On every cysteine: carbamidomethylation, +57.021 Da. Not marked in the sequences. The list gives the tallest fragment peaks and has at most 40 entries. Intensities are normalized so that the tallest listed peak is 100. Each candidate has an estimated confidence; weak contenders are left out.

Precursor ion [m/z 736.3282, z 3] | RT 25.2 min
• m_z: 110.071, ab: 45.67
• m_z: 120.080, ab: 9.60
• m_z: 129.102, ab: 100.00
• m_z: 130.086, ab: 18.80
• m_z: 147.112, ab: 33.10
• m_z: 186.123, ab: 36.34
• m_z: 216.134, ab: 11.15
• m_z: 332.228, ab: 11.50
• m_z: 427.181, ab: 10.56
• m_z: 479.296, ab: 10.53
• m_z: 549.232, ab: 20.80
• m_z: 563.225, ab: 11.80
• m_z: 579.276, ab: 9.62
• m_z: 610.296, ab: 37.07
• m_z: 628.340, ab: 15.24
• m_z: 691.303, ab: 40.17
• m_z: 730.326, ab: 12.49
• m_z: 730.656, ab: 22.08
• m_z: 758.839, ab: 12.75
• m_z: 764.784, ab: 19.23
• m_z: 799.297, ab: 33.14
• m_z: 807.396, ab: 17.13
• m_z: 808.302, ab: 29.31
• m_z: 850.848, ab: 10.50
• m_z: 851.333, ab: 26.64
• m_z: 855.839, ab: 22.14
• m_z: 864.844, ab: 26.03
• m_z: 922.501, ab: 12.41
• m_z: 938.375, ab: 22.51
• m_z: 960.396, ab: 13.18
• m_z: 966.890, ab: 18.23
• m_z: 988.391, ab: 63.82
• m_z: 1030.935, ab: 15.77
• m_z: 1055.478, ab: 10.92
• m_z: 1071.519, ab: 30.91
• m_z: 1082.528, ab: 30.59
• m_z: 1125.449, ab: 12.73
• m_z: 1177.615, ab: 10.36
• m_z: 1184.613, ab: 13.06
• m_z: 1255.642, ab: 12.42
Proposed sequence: [Acetyl]-TERFDCHHCNESLFGKK
Reliability: 99%
Not ruled out: -
PTMs: acetylation on the N-terminus; Elemental formula: C93H139N29O30S2; Monoisotopic mass: 2205.9684 Da; Precursor mass error: -2.6 ppm; Intensity explained: 81%; Backbone bonds with an ion: 11 of 16; From protein: Four and a half LIM domains protein 2 (FHL2, Q14192); Organism: Homo sapiens; Precursor neutral mass: 2205.963 Da; Order taken from the database: T1-D5, N10-E11
Peak assignments: 110.071 imm H, 120.080 imm F, 129.102 y1-H2O, 130.086 y1-NH3, 147.112 y1, 186.123 int. GK, 332.228 y3, 479.296 y4, 563.225 b8^2+, 610.296 y10^2+, 691.303 b5, 730.326 p-H2O^3+, 730.656 p-NH3^3+, 758.839 y12^2+, 764.784 b11^2+, 799.297 b12-H2O^2+, 808.302 b12^2+, 851.333 b6, 855.839 b13-H2O^2+, 864.844 b13^2+, 922.501 y8, 938.375 b14^2+, 960.396 a7, 966.890 b15^2+, 988.391 b7, 1030.935 b16^2+, 1082.528 y9, 1125.449 b8

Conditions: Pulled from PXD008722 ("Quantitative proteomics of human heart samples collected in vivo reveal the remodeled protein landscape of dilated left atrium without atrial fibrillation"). Sample source (organism): Homo sapiens. Experimental condition: material: right atrium biopsy; clinical group: mitral valve regurgitation; fraction: 11. Proteolysis was carried out with trypsin. For these measurements the instrument was Q Exactive and fragmentation was done by HCD.